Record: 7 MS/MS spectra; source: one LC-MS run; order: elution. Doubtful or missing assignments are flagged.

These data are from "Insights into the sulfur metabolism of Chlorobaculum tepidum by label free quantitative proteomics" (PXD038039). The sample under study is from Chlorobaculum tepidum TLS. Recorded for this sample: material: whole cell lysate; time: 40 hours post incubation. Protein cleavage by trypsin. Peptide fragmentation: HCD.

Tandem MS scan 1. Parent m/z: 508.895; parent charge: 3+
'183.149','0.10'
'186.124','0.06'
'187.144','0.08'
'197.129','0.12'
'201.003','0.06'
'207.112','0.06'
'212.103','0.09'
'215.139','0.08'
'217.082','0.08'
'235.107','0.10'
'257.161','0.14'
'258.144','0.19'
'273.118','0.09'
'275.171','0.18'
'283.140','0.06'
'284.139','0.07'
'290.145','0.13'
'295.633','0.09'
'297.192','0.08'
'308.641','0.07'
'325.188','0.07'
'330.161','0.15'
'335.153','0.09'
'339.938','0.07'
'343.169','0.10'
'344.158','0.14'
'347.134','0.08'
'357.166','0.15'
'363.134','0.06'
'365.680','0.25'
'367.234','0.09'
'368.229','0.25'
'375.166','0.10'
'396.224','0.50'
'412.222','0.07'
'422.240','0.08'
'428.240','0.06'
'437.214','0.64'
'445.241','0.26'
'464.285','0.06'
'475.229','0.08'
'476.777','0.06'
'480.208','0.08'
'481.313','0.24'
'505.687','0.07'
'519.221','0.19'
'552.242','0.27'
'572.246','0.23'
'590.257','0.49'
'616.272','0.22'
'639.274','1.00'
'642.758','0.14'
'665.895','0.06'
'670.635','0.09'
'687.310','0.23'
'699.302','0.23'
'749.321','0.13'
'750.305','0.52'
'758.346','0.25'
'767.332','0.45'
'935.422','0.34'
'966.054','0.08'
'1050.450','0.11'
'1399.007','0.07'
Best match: AGW(diox)KDPAQSDFDR - probable, 85%
Identified fragments:
mz,ion
639.274,y5
437.214,y3
750.305,y6-NH3
590.257,b5
767.332,y6
935.422,y8
552.242,y4
758.346,b7
572.246,b5-H2O
687.310,b6
519.221,internal GW(diox)KD
344.158,b6++
749.321,y6-H2O
290.145,y2
1050.450,y9
375.166,y6-H2O++
295.633,b5++
273.118,y2-NH3
335.153,b6-H2O++
475.229,b4
347.134,b3
412.222,internal KDPA

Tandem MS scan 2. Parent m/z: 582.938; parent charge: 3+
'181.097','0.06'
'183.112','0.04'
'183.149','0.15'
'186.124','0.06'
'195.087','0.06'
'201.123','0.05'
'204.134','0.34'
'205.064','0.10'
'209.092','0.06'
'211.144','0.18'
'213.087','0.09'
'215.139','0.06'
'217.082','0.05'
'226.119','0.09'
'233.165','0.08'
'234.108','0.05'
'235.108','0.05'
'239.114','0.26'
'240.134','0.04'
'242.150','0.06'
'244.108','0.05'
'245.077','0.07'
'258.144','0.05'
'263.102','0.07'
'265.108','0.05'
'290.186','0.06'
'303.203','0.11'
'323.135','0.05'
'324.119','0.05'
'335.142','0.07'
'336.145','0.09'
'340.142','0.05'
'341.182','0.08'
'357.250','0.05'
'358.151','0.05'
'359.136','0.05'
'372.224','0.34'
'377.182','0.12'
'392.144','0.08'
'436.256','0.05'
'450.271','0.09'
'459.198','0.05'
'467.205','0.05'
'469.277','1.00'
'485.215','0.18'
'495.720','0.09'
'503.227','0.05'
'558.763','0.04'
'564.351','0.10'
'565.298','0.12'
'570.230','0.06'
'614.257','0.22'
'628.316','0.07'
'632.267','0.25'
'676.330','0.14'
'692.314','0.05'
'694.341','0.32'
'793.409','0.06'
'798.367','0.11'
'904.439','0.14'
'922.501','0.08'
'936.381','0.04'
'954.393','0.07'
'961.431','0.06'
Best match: no reliable match

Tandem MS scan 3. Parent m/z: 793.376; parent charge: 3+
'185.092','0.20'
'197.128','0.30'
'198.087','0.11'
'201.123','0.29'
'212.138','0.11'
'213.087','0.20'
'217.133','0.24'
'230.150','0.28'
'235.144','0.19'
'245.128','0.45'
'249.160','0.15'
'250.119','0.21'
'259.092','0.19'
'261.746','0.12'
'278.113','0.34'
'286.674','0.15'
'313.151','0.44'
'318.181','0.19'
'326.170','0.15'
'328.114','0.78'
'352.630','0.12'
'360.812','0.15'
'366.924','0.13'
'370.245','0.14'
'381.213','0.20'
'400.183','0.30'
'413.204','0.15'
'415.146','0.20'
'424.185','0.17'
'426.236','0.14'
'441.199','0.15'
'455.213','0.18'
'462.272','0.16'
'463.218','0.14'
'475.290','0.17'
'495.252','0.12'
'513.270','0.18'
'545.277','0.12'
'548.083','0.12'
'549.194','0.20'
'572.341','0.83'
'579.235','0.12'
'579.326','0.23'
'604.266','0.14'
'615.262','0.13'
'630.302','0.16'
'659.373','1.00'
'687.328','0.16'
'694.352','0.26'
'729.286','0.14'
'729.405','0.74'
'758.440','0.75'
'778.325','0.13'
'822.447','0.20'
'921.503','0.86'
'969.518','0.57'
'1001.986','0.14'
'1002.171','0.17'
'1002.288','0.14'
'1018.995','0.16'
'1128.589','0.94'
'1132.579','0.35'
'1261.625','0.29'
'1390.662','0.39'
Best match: SSNYNYLSSPDDIYVSPSQIK as its M+1 isotope - probable, 90%
Identified fragments:
mz,ion
659.373,y6
921.503,y8
572.341,y5
328.114,internal PDD
758.440,y7
313.151,internal PSQ
1132.579,y10-NH3
400.183,internal SPSQ
549.194,b5-NH3
415.146,internal SPDD
475.290,y4
441.199,internal PDDI
286.674,y5++
426.236,internal PSQI
729.286,b6
370.245,y3-H2O
604.266,internal PDDIY

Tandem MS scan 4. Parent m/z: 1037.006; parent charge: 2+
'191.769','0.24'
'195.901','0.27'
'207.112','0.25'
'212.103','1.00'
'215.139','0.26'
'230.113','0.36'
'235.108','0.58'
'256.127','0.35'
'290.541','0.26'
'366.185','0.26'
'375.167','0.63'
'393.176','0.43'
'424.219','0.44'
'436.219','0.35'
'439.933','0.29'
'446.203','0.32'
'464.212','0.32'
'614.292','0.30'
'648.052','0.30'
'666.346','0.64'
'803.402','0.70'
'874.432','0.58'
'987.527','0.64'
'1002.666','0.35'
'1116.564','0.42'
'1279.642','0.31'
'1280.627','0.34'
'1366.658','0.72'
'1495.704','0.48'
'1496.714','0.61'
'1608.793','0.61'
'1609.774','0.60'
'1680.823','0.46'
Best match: ASAYALESYEIAHELGGYK as its M+1 isotope - confident, 99%
Identified fragments:
mz,ion
212.103,b3-H2O
1366.658,y12
803.402,y7
666.346,y6
987.527,y9
375.167,b4-H2O
1496.714,y13 M+1
1608.793,y14
874.432,y8
235.108,internal AY
1495.704,y13
424.219,y4
393.176,b4
1116.564,y10
230.113,b3
436.219,a5
446.203,b5-H2O
464.212,b5
1279.642,y11
207.112,internal AY-CO

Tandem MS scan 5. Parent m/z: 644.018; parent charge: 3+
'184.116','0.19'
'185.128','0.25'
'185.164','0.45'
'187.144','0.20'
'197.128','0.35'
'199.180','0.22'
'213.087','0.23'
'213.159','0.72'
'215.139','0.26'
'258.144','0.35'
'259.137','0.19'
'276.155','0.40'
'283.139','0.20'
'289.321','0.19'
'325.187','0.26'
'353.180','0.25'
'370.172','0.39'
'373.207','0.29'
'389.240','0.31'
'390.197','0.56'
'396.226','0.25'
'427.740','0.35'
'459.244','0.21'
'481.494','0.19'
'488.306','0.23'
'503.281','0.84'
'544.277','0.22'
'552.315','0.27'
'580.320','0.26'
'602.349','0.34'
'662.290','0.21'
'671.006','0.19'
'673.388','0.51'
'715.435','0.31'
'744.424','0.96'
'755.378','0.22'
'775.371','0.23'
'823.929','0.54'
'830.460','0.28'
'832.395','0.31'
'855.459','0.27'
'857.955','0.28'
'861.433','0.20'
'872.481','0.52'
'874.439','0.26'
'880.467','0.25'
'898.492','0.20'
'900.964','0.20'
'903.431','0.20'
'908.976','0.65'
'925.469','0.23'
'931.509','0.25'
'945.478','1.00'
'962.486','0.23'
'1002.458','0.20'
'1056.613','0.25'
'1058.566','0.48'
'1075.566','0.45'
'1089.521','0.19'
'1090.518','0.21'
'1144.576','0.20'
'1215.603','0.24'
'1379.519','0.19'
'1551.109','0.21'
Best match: IGLN(deam)GRFDAIQAAVINEK - probable, 90%
Identified fragments:
mz,ion
945.478,b9
744.424,y7
503.281,y4
213.159,internal VI
908.976,y17++
390.197,y3
823.929,y15++
872.481,y8
673.388,y6
1058.566,b10
185.164,internal VI-CO
276.155,y2
258.144,y2-H2O
427.740,y8-H2O++
602.349,y5
855.459,y8-NH3
874.439,b8
1056.613,y10
185.128,internal AI
880.467,y16++

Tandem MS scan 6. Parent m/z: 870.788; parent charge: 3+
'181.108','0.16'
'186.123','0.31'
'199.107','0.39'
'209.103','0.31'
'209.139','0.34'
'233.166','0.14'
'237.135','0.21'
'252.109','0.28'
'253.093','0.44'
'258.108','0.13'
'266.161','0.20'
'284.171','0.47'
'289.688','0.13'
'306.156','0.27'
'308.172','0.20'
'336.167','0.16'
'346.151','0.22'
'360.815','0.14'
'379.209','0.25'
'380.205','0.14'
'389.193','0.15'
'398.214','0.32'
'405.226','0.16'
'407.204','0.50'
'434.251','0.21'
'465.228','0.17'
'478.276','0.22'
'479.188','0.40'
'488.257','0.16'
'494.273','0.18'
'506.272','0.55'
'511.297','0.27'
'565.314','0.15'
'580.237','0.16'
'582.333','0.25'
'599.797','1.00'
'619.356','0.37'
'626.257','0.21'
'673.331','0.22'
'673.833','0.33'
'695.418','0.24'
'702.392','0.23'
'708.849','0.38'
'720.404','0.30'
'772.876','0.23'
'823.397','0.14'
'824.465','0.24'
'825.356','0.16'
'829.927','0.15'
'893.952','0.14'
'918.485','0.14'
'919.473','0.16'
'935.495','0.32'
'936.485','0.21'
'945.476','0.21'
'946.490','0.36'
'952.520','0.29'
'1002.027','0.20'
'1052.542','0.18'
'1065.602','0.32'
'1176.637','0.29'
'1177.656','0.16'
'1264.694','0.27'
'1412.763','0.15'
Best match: TPAHVLTPEHDFAQIQELALNHK as its M+1 isotope - confident, 99%
Identified fragments:
mz,ion
599.797,b11++
506.272,b5
407.204,b4
284.171,y2
253.093,internal HD
479.188,internal PEHD
199.107,b2
708.849,b13++
619.356,b6
946.490,b9
209.139,internal HV-CO
673.833,b12++ M+1
1065.602,y9
935.495,y8-NH3
398.214,y3
209.103,internal AH
720.404,b7
952.520,y8
1176.637,y10-NH3
252.109,internal NH
306.156,internal PAH
1264.694,y11
511.297,y4
582.333,y5
379.209,a4
824.465,y7
695.418,y6
772.876,b14++
702.392,b7-H2O
478.276,a5
673.331,b12++
237.135,internal HV
626.257,internal PEHDF
945.476,y16++
308.172,internal AHV
266.161,y2-H2O
494.273,y4-NH3
1052.542,y18++
488.257,b5-H2O
181.108,internal AH-CO
405.226,internal PAHV
565.314,y5-NH3
389.193,b4-H2O
380.205,y3-H2O
258.108,internal QE

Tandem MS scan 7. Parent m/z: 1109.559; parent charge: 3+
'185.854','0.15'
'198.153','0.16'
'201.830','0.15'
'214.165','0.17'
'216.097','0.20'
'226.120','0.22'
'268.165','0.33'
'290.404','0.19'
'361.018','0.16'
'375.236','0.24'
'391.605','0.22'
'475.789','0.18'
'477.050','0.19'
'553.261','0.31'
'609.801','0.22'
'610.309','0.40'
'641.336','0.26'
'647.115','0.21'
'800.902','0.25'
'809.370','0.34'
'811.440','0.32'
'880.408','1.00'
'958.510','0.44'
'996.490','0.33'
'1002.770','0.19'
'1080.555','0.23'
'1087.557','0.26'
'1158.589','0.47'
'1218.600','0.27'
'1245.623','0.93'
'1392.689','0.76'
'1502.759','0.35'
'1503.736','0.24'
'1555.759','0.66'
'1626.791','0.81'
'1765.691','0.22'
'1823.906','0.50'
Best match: NTWAAQHAPQLVANPVAYFSAEFGIHESLR as its M+2 isotope - probable, 95%
Identified fragments:
mz,ion
880.408,b8
1245.623,y11
1626.791,y14
1392.689,y12
1555.759,y13
1158.589,y10
958.510,y8
1502.759,b14
809.370,b7
268.165,internal PVA
811.440,y7
553.261,b10++
1218.600,b11
1087.557,y9
641.336,y5
375.236,y3
609.801,b11++
226.120,internal PQ
216.097,b2